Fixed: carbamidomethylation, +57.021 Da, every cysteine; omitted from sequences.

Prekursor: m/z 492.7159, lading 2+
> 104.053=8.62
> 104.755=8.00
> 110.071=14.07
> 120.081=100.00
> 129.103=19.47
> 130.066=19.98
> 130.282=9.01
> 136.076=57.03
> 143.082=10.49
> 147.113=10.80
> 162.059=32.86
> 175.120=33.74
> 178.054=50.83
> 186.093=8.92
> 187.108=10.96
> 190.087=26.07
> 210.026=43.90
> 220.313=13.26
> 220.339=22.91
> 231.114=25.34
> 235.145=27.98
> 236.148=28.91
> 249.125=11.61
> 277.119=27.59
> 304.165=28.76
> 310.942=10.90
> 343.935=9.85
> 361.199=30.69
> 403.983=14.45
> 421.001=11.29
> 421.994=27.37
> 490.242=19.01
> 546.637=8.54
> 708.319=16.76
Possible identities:
* EFSMEWR	80%
* EFWAM[+15.9949]ER	10%
More than one sequence is compatible with the scan.
Peak assignments (top candidate):
175.120  y1 +R
361.199  y2 +W
490.242  y3 +E
708.319  y5 +SM
277.119  b2 +EF
249.125  a2
104.053  imm(M)
120.081  imm(F)

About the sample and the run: Proteolysis was carried out with trypsin. Spectra from Orbitrap Fusion. Fragments with a clear isotope pattern were recalculated as singly charged ions.